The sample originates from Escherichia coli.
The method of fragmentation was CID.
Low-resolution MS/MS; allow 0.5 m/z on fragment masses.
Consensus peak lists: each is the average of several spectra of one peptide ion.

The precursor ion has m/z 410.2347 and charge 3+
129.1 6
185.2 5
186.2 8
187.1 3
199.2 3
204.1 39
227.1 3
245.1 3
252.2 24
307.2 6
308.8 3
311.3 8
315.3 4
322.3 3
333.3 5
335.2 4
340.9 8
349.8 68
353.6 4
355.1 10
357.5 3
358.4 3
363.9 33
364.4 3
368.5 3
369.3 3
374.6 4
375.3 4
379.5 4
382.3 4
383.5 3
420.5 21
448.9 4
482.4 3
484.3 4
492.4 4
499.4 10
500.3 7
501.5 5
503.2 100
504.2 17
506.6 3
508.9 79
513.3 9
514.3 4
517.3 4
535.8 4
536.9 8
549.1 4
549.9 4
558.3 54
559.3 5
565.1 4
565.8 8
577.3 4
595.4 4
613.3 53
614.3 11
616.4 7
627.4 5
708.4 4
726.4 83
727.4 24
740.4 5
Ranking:
  IVRDELLGEGK (high)
Formula: C53H93N15O18 | Monoisotopic mass: 1227.6823 Da | Matched intensity: 69% | Protein: Probable pyridine nucleotide-disulfide oxidoreductase RclA (rclA, P77212) | Protein positions: 309-319 | Taxon: Escherichia coli | Residues the ladder does not order: G8-E9, G10-K11
Peak labels: 129.1 -> y_1-H2O, 204.1 -> y_2, 252.2 -> y_5 2+, 308.8 -> y_6 2+, 355.1 -> b_6-H2O 2+ or b_6-NH3 2+, 363.9 -> b_6 2+, 369.3 -> b_3, 420.5 -> b_7 2+, 484.3 -> b_4, 503.2 -> y_5, 504.2 -> y_5 iso1, 508.9 -> y_9 2+, 513.3 -> b_9 2+, 558.3 -> y_10 2+, 613.3 -> b_5, 614.3 -> b_5 iso1, 616.4 -> y_6, 708.4 -> b_6-H2O, 726.4 -> b_6, 727.4 -> b_6 iso1